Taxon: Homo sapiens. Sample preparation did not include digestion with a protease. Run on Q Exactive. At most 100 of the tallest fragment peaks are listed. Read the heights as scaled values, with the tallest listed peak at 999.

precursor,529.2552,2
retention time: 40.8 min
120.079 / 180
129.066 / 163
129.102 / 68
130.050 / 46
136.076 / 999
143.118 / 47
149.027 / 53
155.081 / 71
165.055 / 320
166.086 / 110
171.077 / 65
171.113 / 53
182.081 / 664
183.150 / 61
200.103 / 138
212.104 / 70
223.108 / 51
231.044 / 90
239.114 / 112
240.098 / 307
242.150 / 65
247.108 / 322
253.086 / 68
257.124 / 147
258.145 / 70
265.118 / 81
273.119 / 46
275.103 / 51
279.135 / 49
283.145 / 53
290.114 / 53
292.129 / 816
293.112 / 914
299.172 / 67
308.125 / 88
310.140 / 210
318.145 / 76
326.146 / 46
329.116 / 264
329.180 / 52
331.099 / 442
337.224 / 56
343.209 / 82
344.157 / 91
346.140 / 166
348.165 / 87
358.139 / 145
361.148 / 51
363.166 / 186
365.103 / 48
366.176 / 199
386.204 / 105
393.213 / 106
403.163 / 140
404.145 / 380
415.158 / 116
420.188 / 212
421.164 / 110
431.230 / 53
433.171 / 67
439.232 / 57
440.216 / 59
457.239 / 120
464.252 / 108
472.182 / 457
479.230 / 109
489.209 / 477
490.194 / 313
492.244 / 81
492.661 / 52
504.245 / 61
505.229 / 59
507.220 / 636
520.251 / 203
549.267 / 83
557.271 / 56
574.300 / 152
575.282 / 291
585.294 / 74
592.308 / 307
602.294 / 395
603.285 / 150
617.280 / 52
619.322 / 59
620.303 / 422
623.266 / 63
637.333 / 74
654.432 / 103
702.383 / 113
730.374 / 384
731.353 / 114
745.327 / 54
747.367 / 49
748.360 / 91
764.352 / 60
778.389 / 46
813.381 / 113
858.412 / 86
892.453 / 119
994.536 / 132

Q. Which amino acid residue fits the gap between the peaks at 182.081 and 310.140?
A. The step is 128.059; glutamine (Q) has residue mass 128.059 and matches it.

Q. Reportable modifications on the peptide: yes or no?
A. No reportable modification.

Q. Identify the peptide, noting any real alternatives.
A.
#1 QAYSGIQQY: 0.99

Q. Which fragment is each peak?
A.
182.081,y1
310.140,y2
200.103,b2
363.166,b3
507.220,b5
620.303,b6
748.360,b7
292.129,y2-H2O
293.112,y2-NH3
420.188,y3-H2O
346.140,b3-NH3
433.171,b4-NH3
489.209,b5-H2O
490.194,b5-NH3
602.294,b6-H2O
592.308,a6
258.145,internal SGI
290.114,internal YSG-H2O
299.172,internal GIQ
308.125,internal YSG
386.204,internal SGIQ
136.076,imm(Y)

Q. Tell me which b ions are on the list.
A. b2, b3, b5, b6 and b7.